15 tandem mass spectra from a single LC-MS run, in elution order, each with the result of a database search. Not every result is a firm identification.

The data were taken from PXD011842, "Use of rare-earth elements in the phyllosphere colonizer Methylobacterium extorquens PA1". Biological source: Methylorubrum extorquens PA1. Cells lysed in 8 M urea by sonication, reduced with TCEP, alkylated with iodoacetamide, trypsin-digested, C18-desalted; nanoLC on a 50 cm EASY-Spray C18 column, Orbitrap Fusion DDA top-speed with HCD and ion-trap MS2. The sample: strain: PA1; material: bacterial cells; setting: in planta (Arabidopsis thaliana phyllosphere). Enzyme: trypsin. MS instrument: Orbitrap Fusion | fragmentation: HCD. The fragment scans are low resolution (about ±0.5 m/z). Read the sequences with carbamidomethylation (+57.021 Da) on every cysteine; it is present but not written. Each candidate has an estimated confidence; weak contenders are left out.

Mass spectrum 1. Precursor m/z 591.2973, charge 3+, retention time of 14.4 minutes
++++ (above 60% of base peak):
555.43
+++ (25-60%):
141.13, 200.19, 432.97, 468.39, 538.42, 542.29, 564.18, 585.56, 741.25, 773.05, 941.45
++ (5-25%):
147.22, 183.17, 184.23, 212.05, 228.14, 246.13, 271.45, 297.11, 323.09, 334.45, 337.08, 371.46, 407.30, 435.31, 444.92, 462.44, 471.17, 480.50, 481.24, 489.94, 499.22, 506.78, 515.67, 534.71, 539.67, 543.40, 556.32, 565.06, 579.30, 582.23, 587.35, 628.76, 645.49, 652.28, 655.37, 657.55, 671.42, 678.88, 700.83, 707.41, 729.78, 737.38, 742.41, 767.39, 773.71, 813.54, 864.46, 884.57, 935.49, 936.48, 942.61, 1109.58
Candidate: QVSGSGM[Oxidation]PAGAAAEPAKRA - confident, 99%
Ion assignments:
- y_12^2, 555.43
- y_17^2, 773.05
- y_5, 542.29
- p-H2O^3, 585.56
- a_2, 200.19
- y_10, 941.45
- y_10^2 or b_11-H2O^2, 471.17
- y_5+i, 543.40
- y_12, 1109.58
- y_11^2 or b_12-H2O^2, 506.78
- y_14^2, 657.55
- b_3-H2O, 297.11
- y_8 or y_18-H2O^2, 813.54
- y_6, 671.42
- b_9-H2O^2 or y_8^2, 407.30
- y_10+i, 942.61
- y_13^2, 628.76
- b_2, 228.14
- y_9, 884.57
- y_16^2, 729.78
- b_6-NH3, 499.22
- b_12^2 or y_17^3, 515.67
- y_15^2, 700.83
- y_2, 246.13
- b_10^2, 444.92
- b_15-H2O^2, 655.37

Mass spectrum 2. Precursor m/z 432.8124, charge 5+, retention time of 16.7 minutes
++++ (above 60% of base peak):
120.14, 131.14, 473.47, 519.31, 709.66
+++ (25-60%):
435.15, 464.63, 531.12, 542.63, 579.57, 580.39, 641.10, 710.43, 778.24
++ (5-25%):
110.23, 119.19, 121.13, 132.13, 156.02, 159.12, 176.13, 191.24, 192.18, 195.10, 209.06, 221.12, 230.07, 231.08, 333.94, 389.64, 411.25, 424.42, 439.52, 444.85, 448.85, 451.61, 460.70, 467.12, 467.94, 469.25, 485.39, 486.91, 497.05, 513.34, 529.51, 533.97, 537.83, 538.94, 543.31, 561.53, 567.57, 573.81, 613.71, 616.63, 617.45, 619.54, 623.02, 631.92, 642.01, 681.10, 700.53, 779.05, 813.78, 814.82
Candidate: SAFTQAHGEAPRPNRPGTEH - probable, 90%
Ion assignments:
- y_13^2, 709.66
- a_2, 131.14
- y_14^3, 519.31
- imm. F, 120.14
- y_13^3, 473.47
- y_15^3, 542.63
- y_14^2, 778.24
- b_2, 159.12
- imm. H, 110.23
- y_11^2, 616.63
- y_1, 156.02
- y_12^2, 681.10

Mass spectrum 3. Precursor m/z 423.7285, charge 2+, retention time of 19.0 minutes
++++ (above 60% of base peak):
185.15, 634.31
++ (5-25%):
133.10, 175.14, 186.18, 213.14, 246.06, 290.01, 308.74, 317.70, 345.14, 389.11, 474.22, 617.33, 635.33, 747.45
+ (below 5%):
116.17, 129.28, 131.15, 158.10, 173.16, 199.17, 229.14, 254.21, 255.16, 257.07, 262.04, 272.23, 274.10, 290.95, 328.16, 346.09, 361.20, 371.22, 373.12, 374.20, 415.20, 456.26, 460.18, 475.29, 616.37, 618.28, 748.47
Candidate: VICEVAR - confident, 98%
Ion assignments:
- y_5, 634.31
- a_2, 185.15
- y_5+i, 635.33
- y_4, 474.22
- a_3 or y_3, 345.14
- y_1, 175.14
- b_2, 213.14
- y_6, 747.45
- y_2, 246.06
- y_5^2, 317.70
- y_5-NH3, 617.33
- y_5-H2O^2, 308.74
- y_2-NH3, 229.14
- y_4+i, 475.29
- y_6+i, 748.47
- y_6^2, 374.20
- y_3-NH3, 328.16
- y_1-NH3, 158.10
- y_5-NH3+i, 618.28

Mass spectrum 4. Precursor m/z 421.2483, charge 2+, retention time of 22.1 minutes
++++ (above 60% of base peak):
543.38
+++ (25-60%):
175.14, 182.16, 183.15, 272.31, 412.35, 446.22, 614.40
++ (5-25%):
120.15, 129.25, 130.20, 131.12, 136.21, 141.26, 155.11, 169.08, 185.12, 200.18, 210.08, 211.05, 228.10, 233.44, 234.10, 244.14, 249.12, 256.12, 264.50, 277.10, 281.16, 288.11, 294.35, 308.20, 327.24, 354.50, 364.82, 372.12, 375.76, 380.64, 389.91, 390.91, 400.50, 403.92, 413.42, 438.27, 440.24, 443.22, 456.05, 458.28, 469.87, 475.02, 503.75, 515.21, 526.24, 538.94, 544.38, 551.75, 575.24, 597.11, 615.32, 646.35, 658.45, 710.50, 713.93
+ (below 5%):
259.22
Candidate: QVAPSALR - probable, 95%
Ion assignments:
- y_5, 543.38
- y_6, 614.40
- y_5^2, 272.31
- p-H2O^2, 412.35
- y_4, 446.22
- y_1, 175.14
- b_2-H2O, 210.08
- y_6+i, 615.32
- a_2, 200.18
- y_5+i, 544.38
- b_3-H2O, 281.16
- y_2, 288.11
- b_2, 228.10

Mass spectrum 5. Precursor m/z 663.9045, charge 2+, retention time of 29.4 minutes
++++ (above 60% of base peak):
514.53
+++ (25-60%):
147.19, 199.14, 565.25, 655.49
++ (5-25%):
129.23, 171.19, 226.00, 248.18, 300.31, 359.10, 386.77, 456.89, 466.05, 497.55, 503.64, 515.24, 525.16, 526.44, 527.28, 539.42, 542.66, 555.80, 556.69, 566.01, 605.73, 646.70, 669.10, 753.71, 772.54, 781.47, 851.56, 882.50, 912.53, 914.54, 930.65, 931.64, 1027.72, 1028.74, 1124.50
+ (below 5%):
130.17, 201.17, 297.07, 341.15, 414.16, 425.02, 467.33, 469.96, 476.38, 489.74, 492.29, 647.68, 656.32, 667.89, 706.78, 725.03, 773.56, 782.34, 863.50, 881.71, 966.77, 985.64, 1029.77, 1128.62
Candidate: VVTPPKSGSLITK - probable, 95%
Ion assignments:
- y_10^2, 514.53
- y_11^2, 565.25
- y_1, 147.19
- b_2, 199.14
- a_2, 171.19
- y_9-H2O, 912.53
- y_9^2, 466.05
- y_10, 1027.72
- y_9-H2O^2, 456.89
- y_1-H2O, 129.23
- b_3, 300.31
- y_9, 930.65
- y_2, 248.18
- b_5-H2O, 476.38
- b_10, 966.77

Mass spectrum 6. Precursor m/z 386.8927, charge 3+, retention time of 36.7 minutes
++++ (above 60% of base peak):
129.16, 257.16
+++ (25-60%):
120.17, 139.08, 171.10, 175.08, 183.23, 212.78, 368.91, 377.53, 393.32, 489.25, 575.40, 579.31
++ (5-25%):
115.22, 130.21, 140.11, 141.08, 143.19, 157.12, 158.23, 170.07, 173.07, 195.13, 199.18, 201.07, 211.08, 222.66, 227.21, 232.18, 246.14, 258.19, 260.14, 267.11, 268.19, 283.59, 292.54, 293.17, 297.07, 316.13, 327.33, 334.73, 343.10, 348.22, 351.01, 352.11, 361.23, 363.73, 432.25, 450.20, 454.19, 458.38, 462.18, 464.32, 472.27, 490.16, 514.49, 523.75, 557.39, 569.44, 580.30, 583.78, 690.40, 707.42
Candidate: IKPIQDAFAR - confident, 99%
Ion assignments:
- y_1, 175.08
- y_3, 393.32
- y_5, 579.31
- imm. F, 120.17
- y_2, 246.14
- y_4, 464.32
- b_6^2, 348.22
- y_1-H2O, 157.12
- y_5+i, 580.30
- y_6, 707.42

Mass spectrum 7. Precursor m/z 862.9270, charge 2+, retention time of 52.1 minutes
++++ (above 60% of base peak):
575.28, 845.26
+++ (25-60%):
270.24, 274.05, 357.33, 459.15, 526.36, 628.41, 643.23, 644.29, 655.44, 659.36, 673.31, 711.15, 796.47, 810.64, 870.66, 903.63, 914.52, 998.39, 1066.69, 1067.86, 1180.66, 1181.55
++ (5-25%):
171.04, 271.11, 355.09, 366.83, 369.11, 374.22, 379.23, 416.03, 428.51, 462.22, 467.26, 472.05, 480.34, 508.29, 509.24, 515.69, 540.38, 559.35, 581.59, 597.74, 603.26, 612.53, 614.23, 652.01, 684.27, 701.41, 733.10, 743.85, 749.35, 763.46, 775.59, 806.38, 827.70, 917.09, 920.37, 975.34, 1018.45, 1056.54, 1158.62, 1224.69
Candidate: DTGTGLNYQSIGSGGGIK - probable, 90%
Ion assignments:
- y_7, 575.28
- y_12, 1180.66
- y_10, 903.63
- b_3, 274.05
- b_7, 659.36
- y_11, 1066.69
- y_12+i, 1181.55
- b_4-H2O or y_4-NH3, 357.33
- y_9, 775.59
- y_4, 374.22

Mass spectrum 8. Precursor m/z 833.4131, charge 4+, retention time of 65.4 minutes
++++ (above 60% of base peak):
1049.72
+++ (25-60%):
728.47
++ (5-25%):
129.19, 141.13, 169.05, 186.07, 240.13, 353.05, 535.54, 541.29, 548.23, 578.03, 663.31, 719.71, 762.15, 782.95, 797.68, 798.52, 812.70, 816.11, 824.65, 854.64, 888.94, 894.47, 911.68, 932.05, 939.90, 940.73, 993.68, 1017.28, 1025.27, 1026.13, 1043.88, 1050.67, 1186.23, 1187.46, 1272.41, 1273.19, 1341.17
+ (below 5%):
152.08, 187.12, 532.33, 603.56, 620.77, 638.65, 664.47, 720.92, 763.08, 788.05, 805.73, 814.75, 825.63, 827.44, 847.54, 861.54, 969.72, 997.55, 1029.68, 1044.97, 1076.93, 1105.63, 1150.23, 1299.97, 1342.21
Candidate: GQPAALIHGNYCGLGNNAPRPPIDALDAACAR - confident, 99%
Ion assignments:
- b_2-NH3, 169.05
- y_14^2, 762.15
- b_2, 186.07
- y_25^3, 894.47
- y_26^3, 932.05
- y_18^2, 939.90
- y_24^2, 1272.41
- y_15^2, 797.68
- y_16^2, 854.64
- y_5, 548.23
- y_20^2, 1025.27
- y_6, 663.31
- y_17^2, 911.68
- b_9-H2O, 827.44
- y_6+i, 664.47
- y_8, 847.54

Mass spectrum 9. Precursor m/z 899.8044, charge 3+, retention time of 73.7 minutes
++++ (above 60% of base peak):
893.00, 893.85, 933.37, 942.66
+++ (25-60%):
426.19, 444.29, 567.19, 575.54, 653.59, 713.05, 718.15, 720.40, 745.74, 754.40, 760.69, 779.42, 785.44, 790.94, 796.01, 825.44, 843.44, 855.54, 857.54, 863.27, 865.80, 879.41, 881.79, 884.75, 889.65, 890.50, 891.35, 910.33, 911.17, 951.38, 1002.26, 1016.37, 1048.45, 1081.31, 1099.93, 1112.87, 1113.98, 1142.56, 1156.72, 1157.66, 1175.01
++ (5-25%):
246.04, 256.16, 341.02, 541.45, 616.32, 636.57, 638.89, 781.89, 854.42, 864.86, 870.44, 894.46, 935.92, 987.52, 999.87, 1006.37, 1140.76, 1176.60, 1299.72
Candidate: not identified

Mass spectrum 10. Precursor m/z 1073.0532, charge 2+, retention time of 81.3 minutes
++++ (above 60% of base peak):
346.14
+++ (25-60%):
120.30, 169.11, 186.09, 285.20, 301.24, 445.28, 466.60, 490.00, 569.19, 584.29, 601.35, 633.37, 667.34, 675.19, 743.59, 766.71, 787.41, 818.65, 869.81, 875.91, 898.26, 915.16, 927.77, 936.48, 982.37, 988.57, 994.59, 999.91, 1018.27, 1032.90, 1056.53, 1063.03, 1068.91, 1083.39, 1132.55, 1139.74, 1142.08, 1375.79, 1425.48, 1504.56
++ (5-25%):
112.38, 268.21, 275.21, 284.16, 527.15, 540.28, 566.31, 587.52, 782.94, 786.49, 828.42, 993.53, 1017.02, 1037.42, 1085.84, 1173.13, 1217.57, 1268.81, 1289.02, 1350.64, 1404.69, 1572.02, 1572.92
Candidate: not identified

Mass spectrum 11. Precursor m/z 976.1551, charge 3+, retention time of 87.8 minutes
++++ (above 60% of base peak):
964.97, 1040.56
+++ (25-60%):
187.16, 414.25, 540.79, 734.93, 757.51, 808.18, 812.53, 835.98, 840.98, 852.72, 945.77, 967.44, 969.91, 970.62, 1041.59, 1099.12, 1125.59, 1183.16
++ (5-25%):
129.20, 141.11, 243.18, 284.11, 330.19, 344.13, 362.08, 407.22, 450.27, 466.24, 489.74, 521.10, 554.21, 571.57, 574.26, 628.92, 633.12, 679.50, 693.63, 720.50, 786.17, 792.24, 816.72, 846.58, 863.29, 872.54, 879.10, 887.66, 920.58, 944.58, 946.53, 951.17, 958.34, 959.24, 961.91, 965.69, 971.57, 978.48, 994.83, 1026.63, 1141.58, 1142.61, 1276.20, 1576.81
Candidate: EPVTLDGGAEGVLFTGELTPADGQGTPAAR - probable, 90%
Ion assignments:
- y_11, 1040.56
- b_15-H2O^2, 734.93
- a_9, 812.53
- y_4, 414.25
- y_8, 757.51
- y_23-H2O^2, 1099.12
- b_12, 1125.59
- y_11+i, 1041.59
- y_11^2, 521.10
- y_12^2, 571.57
- y_19^2, 951.17
- b_14^2, 693.63
- y_9, 872.54
- b_11, 1026.63
- y_12, 1141.58

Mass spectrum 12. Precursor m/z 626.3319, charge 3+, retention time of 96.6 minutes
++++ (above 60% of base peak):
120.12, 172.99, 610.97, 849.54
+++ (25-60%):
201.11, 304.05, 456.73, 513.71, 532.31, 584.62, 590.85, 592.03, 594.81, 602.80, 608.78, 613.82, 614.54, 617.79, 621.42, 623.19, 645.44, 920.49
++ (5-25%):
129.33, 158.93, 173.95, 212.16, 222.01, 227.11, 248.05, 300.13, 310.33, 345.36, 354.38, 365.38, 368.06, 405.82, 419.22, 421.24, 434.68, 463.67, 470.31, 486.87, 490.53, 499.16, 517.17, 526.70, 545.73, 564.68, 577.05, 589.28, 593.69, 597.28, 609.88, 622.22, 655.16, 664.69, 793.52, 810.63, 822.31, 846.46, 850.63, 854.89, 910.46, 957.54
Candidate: SLVIENPGFAGFLIDER - confident, 99%
Ion assignments:
- imm. F, 120.12
- y_7, 849.54
- y_4, 532.31
- y_2, 304.05
- y_8, 920.49
- y_5, 645.44
- b_2, 201.11
- y_7+i, 850.63
- b_3, 300.13
- b_9-H2O^2, 470.31
- y_3, 419.22
- b_9, 957.54
- b_8^2, 405.82

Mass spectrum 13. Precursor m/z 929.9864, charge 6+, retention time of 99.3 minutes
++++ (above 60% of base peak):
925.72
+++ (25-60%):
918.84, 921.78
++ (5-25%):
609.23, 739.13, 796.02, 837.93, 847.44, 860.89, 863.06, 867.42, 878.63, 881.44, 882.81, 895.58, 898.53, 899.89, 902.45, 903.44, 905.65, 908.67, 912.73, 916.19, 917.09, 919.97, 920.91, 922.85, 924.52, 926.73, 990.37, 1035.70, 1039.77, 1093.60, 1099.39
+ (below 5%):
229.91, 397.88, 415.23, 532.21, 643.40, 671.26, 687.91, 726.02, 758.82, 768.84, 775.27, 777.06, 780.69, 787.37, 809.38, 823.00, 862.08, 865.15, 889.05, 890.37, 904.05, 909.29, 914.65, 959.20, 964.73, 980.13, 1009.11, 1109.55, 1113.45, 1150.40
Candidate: unassigned

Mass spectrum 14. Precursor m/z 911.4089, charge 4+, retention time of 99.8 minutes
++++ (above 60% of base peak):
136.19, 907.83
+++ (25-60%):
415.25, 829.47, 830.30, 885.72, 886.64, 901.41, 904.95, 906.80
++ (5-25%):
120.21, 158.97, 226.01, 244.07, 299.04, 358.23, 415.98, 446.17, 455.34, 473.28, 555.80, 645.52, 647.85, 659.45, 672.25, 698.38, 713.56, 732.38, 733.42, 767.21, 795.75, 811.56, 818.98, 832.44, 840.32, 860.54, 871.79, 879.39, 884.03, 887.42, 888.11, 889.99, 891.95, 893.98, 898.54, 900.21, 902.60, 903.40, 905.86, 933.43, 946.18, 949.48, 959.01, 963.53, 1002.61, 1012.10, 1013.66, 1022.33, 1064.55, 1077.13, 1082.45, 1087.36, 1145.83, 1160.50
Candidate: TGGGCTWGWFSYDPKLDLMYYGSGNPSTWNPK - probable, 90%
Ion assignments:
- b_16^2, 907.83
- imm. Y, 136.19
- y_7, 829.47
- y_7+i, 830.30
- b_5-H2O or y_7^2, 415.25
- y_5, 645.52
- y_6, 732.38
- y_10 or b_19^2, 1087.36
- y_3, 358.23
- imm. F, 120.21
- y_2, 244.07
- b_16-H2O^2, 898.54

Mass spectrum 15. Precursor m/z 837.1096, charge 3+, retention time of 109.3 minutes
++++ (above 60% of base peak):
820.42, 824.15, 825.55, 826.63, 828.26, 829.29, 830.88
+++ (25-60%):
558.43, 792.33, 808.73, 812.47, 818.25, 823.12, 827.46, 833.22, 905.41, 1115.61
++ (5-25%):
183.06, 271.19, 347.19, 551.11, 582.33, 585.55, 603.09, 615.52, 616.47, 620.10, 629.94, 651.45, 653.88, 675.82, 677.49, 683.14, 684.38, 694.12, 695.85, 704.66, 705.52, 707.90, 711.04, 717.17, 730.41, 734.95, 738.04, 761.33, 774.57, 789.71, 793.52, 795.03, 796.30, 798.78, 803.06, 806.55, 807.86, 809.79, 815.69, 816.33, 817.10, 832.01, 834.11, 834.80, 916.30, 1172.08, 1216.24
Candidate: AAQPDVILLDMNLPILDGWSTAR - confident, 99%
Ion assignments:
- y_10^2, 558.43
- y_10, 1115.61
- y_7, 792.33
- y_8, 905.41
- y_6, 677.49
- b_6, 582.33
- y_7+i, 793.52
- y_14^2, 795.03
- b_15^2, 803.06
- b_3, 271.19
- y_3, 347.19